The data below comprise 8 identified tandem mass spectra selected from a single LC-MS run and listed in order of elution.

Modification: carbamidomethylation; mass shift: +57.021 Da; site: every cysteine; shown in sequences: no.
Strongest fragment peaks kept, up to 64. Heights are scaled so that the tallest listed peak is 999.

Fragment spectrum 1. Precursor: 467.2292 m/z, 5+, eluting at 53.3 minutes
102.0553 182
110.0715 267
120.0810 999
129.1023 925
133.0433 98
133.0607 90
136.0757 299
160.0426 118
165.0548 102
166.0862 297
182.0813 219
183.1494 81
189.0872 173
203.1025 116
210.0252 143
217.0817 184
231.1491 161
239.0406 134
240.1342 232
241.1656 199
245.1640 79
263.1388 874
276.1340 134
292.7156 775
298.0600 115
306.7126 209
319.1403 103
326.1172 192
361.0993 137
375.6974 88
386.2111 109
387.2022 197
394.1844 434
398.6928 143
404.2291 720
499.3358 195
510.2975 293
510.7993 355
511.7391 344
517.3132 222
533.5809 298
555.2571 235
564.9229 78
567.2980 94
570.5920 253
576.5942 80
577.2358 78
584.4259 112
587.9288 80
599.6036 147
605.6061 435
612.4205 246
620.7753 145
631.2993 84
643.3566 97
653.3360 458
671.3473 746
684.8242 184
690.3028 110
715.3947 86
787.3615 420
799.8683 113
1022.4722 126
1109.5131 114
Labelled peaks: 102.0553 is Imm-E; 120.0810 is b2-H2O++; 133.0433 is Imm-C(cam); 166.0862 is y1; 240.1342 is b2-NH3; 326.1172 is y2; 387.2022 is b3-NH3; 398.6928 is y6++; 404.2291 is b3; 511.7391 is y8++; 517.3132 is b4; 533.5809 is y13+++; 555.2571 is y9++; 576.5942 is y14+++; 605.6061 is y15+++; 620.7753 is y10++; 684.8242 is y11++; 799.8683 is y13++; 1022.4722 is y8; 1109.5131 is y9
Suggested sequence: KQFLSETEKMSPEDRAKCF with an M+1 precursor
Confidence: 99%
Taxon: Homo sapiens
Neutral mass: 2331.110 Da (M+1 peak)

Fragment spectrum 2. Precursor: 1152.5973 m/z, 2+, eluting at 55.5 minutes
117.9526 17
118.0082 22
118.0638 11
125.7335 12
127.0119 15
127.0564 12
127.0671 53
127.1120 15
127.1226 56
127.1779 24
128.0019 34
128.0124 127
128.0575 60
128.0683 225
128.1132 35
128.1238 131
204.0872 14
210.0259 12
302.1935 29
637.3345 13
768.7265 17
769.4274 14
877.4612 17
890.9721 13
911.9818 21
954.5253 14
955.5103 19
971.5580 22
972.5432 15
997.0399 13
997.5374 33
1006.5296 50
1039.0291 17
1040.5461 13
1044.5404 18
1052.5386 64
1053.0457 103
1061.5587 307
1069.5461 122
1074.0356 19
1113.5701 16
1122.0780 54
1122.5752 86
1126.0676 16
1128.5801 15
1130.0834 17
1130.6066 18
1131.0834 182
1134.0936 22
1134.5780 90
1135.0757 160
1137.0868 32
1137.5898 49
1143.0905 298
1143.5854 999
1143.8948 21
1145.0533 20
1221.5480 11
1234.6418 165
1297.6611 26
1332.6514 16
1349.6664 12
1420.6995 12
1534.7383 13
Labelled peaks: 637.3345 is y5; 769.4274 is b7; 911.9818 is b16++; 954.5253 is b9; 997.0399 is b18++; 997.5374 is b18++ isotope; 1006.5296 is y8; 1052.5386 is b10-NH3; 1053.0457 is b19-NH3++; 1061.5587 is b19++; 1069.5461 is b10; 1074.0356 is y19++; 1143.0905 is prec-H2O++; 1143.5854 is prec-NH3++; 1234.6418 is y10; 1297.6611 is b12; 1332.6514 is y11-NH3; 1349.6664 is y11; 1420.6995 is y12; 1534.7383 is y13
Suggested sequence: RAGSQLRNADVELQQRAVEY with an M+1 precursor
Confidence: 99%
Taxon: Homo sapiens
Neutral mass: 2303.180 Da (M+1 peak)

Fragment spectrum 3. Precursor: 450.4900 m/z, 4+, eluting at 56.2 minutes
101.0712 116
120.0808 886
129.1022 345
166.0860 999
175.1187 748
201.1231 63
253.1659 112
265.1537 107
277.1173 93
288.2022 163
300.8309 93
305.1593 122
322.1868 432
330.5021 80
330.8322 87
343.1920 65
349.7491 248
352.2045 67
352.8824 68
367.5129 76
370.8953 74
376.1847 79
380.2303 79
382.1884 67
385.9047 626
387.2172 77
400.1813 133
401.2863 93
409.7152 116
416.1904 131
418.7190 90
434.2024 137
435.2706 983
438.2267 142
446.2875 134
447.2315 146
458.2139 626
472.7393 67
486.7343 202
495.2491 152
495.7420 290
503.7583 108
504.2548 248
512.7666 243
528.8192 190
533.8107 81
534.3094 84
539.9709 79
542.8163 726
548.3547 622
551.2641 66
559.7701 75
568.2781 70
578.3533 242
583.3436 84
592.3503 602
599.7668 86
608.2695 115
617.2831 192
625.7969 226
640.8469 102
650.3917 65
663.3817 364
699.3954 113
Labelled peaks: 101.0712 is Imm-Q; 120.0808 is Imm-F; 166.0860 is y1; 305.1593 is y2-NH3; 322.1868 is y2; 352.2045 is b6-H2O++; 387.2172 is y6-H2O++; 400.1813 is LDGN internal; 409.7152 is b7-H2O++; 418.7190 is b7++; 435.2706 is y3; 438.2267 is b8-H2O++; 447.2315 is b8++; 495.2491 is b9-H2O++; 495.7420 is b9-NH3++; 504.2548 is b9++; 548.3547 is y4; 559.7701 is b10-NH3++; 568.2781 is b10++; 617.2831 is b11-NH3++; 625.7969 is b11++; 663.3817 is y5
Suggested sequence: EHRGKLDGNQDLIRF with an M+1 precursor
Confidence: 99%
Taxon: Homo sapiens
Neutral mass: 1797.931 Da (M+1 peak)

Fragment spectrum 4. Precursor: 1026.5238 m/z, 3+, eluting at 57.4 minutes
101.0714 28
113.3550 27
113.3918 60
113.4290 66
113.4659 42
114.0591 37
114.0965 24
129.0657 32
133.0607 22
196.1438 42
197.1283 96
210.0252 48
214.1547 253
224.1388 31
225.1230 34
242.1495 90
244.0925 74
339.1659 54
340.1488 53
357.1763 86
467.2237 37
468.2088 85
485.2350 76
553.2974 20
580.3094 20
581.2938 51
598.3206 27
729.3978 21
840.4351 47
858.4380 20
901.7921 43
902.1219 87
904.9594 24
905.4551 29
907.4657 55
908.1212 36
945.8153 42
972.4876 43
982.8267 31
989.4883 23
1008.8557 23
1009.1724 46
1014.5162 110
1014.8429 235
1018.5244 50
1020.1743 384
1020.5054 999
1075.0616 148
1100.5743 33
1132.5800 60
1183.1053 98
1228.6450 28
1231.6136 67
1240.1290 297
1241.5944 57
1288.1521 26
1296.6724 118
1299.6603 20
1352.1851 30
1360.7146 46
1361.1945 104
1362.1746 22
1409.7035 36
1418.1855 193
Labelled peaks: 101.0714 is a1; 214.1547 is a2; 224.1388 is b2-H2O; 225.1230 is b2-NH3; 242.1495 is b2; 244.0925 is DQ internal; 339.1659 is b3-H2O; 340.1488 is b3-NH3; 357.1763 is b3; 467.2237 is b4-H2O; 468.2088 is b4-NH3; 485.2350 is b4; 580.3094 is b5-H2O; 581.2938 is b5-NH3; 598.3206 is b5; 729.3978 is y6; 840.4351 is y14++; 858.4380 is y7; 904.9594 is y15++; 905.4551 is y15++ isotope; 907.4657 is y23+++; 972.4876 is y8; 1018.5244 is y17++; 1020.1743 is prec-H2O+++; 1020.5054 is prec-NH3+++; 1075.0616 is y18++; 1100.5743 is y9; 1132.5800 is y19++; 1183.1053 is y20++; 1228.6450 is y10; 1231.6136 is b21++; 1240.1290 is y21++; 1288.1521 is y22-NH3++; 1296.6724 is y22++; 1299.6603 is y11; 1352.1851 is y23-NH3++; 1360.7146 is y23++; 1409.7035 is y24-NH3++; 1418.1855 is y24++
Suggested sequence: QIDQINTDLNLERSHAQKNENARQQL with an M+1 precursor
Confidence: 99%
Taxon: Homo sapiens
Neutral mass: 3076.550 Da (M+1 peak)

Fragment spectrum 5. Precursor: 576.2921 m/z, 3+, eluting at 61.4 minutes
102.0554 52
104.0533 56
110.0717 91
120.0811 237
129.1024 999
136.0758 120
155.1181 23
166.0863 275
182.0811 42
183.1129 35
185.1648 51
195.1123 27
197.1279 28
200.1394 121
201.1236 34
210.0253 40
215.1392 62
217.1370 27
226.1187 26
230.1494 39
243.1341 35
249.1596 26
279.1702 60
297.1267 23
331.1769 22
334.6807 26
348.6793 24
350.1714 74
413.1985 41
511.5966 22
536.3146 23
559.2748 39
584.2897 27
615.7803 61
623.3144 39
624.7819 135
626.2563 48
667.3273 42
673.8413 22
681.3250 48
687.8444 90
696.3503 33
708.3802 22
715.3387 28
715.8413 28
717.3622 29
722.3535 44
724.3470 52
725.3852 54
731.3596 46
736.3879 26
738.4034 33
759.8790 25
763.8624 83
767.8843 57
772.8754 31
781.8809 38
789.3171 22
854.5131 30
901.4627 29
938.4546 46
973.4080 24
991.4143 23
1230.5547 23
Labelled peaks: 102.0554 is Imm-E; 104.0533 is Imm-M; 110.0717 is Imm-H; 120.0811 is Imm-F; 136.0758 is Imm-Y; 166.0863 is y1; 183.1129 is b2-NH3; 200.1394 is b2; 279.1702 is y2; 331.1769 is b3; 348.6793 is b6++; 413.1985 is b7++; 584.2897 is y9++; 696.3503 is b6; 715.3387 is b12-H2O++; 715.8413 is b12-NH3++; 724.3470 is b12++; 738.4034 is y6; 763.8624 is y12++; 901.4627 is y7
Suggested sequence: AKMLDHEYTTKEIF with an M+1 precursor
Confidence: 99%
Taxon: Homo sapiens
Neutral mass: 1725.854 Da (M+1 peak)

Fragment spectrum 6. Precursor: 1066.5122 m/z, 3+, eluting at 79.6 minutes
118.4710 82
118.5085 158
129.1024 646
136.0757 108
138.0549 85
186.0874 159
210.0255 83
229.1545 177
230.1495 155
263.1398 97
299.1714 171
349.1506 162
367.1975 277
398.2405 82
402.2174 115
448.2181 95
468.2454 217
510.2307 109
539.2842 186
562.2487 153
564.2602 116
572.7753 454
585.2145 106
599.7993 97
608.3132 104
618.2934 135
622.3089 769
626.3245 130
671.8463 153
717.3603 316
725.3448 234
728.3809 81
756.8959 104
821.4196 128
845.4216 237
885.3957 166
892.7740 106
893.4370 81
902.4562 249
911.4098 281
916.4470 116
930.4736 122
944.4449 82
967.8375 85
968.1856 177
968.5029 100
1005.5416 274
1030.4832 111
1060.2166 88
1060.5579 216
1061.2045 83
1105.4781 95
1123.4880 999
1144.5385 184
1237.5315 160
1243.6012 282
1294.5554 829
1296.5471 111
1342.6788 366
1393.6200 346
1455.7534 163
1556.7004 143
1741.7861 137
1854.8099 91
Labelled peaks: 136.0757 is Imm-Y; 186.0874 is AN internal; 230.1495 is TK internal; 263.1398 is YV internal; 299.1714 is VQA internal; 349.1506 is GQY internal; 367.1975 is y3; 398.2405 is VLGQ internal; 402.2174 is b3; 448.2181 is GQYV internal; 468.2454 is y4; 539.2842 is y5; 562.2487 is y11++; 564.2602 is b10-NH3++; 572.7753 is b10++; 585.2145 is PDGEGE internal; 618.2934 is b5; 622.3089 is b11++; 671.8463 is b12++; 717.3603 is b6; 725.3448 is y7; 728.3809 is b13++; 756.8959 is b14++; 845.4216 is b7; 902.4562 is b16++; 911.4098 is y9; 916.4470 is b8; 1105.4781 is y11-H2O; 1123.4880 is y11; 1144.5385 is b10; 1237.5315 is y12; 1243.6012 is b11; 1294.5554 is y13; 1342.6788 is b12; 1393.6200 is y14; 1455.7534 is b13; 1556.7004 is y15; 1741.7861 is y17
Suggested sequence: KCISEVQANNVVLGQYVGNPDGEGEATKGY with an M+1 precursor
Confidence: 99%
Taxon: Homo sapiens
Neutral mass: 3196.515 Da (M+1 peak)

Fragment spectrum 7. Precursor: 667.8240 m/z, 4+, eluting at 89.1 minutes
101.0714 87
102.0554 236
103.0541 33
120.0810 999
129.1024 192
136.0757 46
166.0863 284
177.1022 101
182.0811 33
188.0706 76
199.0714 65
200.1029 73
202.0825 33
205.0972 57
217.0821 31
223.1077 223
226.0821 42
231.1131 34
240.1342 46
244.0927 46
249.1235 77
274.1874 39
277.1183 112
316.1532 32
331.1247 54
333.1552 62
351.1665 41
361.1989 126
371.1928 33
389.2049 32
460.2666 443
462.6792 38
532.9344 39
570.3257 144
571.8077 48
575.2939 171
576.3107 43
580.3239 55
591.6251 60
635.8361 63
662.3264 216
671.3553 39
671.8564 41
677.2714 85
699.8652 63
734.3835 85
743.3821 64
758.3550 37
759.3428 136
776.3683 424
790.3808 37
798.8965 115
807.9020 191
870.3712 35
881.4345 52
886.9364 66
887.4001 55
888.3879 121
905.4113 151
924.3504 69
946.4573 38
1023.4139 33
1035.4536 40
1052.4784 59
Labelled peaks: 101.0714 is Imm-Q; 102.0554 is Imm-E; 120.0810 is Imm-F; 199.0714 is SE-H2O internal; 200.1029 is QA internal; 202.0825 is NS internal; 205.0972 is y1; 217.0821 is SE internal; 240.1342 is b2-H2O; 244.0927 is DQ internal; 249.1235 is EF-CO internal; 277.1183 is EF internal; 316.1532 is LSD internal; 331.1247 is SDQ internal; 361.1989 is y2; 460.2666 is y3; 570.3257 is b5; 571.8077 is b10++; 575.2939 is y4; 635.8361 is b11++; 662.3264 is y5; 671.3553 is b12++; 671.8564 is b12++ isotope; 699.8652 is b13++; 743.3821 is b14++; 758.3550 is y6-H2O; 759.3428 is y6-NH3; 776.3683 is y6; 798.8965 is b15-H2O++; 807.9020 is b15++; 881.4345 is b16++; 887.4001 is y7-H2O; 888.3879 is y7-NH3; 905.4113 is y7; 1035.4536 is y8-NH3; 1052.4784 is y8
Suggested sequence: KEQALKELSDQAGSEFENSDVRW with an M+2 precursor
Confidence: 99%
Taxon: Homo sapiens
Neutral mass: 2667.267 Da (M+2 peak)

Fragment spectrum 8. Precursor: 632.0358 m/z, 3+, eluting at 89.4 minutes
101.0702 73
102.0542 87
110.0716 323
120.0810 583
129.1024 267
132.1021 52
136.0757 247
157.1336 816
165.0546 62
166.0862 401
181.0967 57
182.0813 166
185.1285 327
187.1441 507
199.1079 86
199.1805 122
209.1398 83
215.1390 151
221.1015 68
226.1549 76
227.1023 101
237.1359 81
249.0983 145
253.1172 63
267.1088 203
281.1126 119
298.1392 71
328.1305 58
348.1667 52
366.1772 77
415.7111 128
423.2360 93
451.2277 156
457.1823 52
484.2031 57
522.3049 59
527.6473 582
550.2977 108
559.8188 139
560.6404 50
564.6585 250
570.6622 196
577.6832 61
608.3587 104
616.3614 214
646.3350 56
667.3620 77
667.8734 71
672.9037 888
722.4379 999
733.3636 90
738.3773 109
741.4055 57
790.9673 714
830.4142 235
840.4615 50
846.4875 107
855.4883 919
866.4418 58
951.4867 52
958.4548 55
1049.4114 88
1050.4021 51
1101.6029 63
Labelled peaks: 102.0542 is Imm-E; 110.0716 is Imm-H; 136.0757 is Imm-Y; 157.1336 is a2; 182.0813 is y1; 185.1285 is b2; 187.1441 is TL-CO internal; 209.1398 is HV-CO internal; 215.1390 is TL internal; 237.1359 is HV internal; 249.0983 is EH-H2O internal; 253.1172 is y2; 267.1088 is EH internal; 348.1667 is EHV-H2O internal; 366.1772 is EHV internal; 423.2360 is a4; 451.2277 is b4; 522.3049 is a5; 527.6473 is y13+++; 550.2977 is b5; 559.8188 is y9++; 570.6622 is y14+++; 608.3587 is y15+++; 616.3614 is y10++; 672.9037 is y11++; 722.4379 is y12++; 790.9673 is y13++; 846.4875 is y14-H2O++; 855.4883 is y14++; 1101.6029 is y9-NH3
Suggested sequence: AIEHVIIPRIERTLAY
Confidence: 99%
Mass error: +1.0 ppm
Taxon: Homo sapiens
Neutral mass: 1893.086 Da

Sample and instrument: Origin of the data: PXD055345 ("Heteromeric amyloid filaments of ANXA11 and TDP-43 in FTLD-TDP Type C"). Source organism: Homo sapiens. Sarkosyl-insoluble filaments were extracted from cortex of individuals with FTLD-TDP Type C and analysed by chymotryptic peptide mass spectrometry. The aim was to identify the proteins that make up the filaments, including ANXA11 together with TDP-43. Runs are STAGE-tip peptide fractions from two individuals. Experimental condition: material: prefrontal cortex, sarkosyl-insoluble filament extract; clinical group: FTLD-TDP type C; extract: sarkosyl-insoluble, chymotrypsin digest; fraction: 3. The digest was prepared with chymotrypsin. Peptides were fragmented with HCD and the spectra were recorded on Q Exactive Plus.